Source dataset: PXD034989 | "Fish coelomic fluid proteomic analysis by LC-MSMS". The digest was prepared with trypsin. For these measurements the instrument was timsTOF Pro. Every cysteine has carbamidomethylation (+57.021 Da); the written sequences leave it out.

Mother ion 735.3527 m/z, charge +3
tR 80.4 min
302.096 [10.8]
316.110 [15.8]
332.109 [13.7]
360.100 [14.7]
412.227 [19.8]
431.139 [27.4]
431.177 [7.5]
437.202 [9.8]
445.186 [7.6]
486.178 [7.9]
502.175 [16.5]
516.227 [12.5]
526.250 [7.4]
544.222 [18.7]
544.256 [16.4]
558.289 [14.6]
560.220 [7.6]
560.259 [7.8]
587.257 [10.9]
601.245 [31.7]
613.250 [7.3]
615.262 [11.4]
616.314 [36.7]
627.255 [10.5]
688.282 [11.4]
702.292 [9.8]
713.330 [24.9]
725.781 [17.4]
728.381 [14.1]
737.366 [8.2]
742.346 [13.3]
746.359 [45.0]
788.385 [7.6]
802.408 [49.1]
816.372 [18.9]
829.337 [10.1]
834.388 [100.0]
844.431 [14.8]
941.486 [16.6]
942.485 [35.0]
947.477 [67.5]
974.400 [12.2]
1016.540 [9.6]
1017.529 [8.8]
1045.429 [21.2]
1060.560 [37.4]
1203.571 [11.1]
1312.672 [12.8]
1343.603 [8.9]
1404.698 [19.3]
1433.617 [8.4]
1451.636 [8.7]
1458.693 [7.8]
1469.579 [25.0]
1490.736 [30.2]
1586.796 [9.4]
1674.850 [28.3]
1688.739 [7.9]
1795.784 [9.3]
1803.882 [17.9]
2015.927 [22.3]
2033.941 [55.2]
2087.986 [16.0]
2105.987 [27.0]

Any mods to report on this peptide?
No, nothing to report.

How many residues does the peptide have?
20 residues in total.

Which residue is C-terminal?
K, lysine.

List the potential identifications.
VADDEALSEDVLLSMGFHQK
Estimated confidence: confident, 99%
Other contenders: none found

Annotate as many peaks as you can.
int ADD 302.096, int DEA 316.110, int SED 332.109, int DDE 360.100, y3+ 412.227, int ADDE 431.139, int SEDV 431.177, b6+ 601.245, y5+ 616.314, y13-NH3++ 737.366, y14++ 802.408, y7-H2O+ 816.372, y7+ 834.388, y8+ 947.477, b10+ 1045.429, y9+ 1060.560, y13+ 1490.736, y14-NH3+ 1586.796, y15+ 1674.850, y16+ 1803.882, y18-H2O+ 2015.927, y18+ 2033.941, y19-NH3+ 2087.986

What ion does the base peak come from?
Ion: y7+. m/z: 834.388. Corresponds to the last 7 residues (SMGFHQK), charge 1+.

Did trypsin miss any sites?
No missed sites.

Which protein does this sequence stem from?
Hyaluronan and proteoglycan link protein 1a (A0A8C9XKQ7, Sander lucioperca), residues 65 to 84; it is shared, with other genes numbering 1.

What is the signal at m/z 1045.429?
m/z 1045.429 is identified as b10+, representing the first 10 residues (VADDEALSED), charge 1+.